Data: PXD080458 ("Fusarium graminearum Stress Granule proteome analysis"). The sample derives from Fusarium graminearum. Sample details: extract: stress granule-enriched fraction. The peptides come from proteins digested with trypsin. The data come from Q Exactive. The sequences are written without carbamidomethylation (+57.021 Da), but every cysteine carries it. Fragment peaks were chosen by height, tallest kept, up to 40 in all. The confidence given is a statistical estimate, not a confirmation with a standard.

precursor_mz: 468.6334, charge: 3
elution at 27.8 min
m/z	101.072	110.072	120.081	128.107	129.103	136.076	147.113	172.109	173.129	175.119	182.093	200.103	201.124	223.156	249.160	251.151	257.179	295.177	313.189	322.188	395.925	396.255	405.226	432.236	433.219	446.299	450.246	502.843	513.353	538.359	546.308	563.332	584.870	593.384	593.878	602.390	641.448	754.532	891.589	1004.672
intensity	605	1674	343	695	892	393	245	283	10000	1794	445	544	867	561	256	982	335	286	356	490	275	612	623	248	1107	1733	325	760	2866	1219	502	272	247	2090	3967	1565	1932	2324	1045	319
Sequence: SIQALHLKPLKR (secure, 99%)
Modifications: none
Chemical formula: C64H114N20O15
Error: +0.8 ppm
Residues whose order the peaks leave open: S1-I2, P9-K11
Peak labels: 175.119: y1 +R, 513.353: y4 +PLK, 257.179: y4^2, 641.448: y5 +K, 754.532: y6 +L, 891.589: y7 +H, 446.299: y7^2, 1004.672: y8 +L, 502.843: y8^2, 538.359: y9^2 +A, 602.390: y10^2 +Q, 201.124: b2 +SI, 593.878: y10-NH3^2, 173.129: a2, 172.109: int(QA-CO), 200.103: int(QA), 223.156: int(LH-CO), 251.151: int(LH), 313.189: int(IQA), 322.188: int(ALH), 450.246: int(QALH), 101.072: Q immonium, 110.072: H immonium